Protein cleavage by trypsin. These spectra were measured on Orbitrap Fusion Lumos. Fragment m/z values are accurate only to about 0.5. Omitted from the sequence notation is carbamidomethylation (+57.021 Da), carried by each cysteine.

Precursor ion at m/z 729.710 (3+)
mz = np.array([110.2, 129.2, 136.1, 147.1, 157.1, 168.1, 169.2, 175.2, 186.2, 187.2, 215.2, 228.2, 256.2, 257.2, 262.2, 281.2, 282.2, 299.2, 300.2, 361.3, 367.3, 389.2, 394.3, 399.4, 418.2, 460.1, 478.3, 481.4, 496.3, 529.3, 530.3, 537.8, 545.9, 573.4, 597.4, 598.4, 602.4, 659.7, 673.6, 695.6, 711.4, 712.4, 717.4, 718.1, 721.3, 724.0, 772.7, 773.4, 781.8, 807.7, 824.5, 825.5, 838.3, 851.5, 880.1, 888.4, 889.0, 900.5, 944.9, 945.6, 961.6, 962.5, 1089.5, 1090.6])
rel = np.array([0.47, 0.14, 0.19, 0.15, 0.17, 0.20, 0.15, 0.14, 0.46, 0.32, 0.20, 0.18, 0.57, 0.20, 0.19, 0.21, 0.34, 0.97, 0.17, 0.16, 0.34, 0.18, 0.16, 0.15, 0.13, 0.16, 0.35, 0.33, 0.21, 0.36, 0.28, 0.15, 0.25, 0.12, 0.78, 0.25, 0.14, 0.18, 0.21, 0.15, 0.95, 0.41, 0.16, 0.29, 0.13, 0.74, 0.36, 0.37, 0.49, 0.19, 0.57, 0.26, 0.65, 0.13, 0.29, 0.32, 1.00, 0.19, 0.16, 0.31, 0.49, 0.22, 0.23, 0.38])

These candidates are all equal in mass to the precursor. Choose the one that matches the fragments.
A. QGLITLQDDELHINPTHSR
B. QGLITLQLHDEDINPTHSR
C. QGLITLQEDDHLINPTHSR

Answer A: QGLITLQDDELHINPTHSR. Matched b and y ions stand at 18 for A, 13 for B and 14 for C.

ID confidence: almost certain, 99%
Interpreted peaks: 110.2 immonium H | 157.1 y1-H2O | 168.1 b2-H2O | 175.2 y1 | 186.2 b2 | 262.2 y2 | 281.2 b3-H2O | 282.2 b3-NH3 | 299.2 b3 | 394.3 b4-H2O | 399.4 y3 | 481.4 y8²⁺ | 496.3 b5-NH3 | 537.8 y9²⁺ | 597.4 y5 | 598.4 y5 isotope | 602.4 y10²⁺ | 659.7 y11²⁺ | 673.6 b12-H2O²⁺ | 711.4 y6 | 712.4 y6 isotope | 717.4 y12²⁺ | 724.0 precursor-H2O³⁺ | 781.8 y13²⁺ | 824.5 y7 | 825.5 y7 isotope | 838.3 y14²⁺ | 851.5 b8-H2O | 888.4 y15²⁺ | 961.6 y8 | 962.5 y8 isotope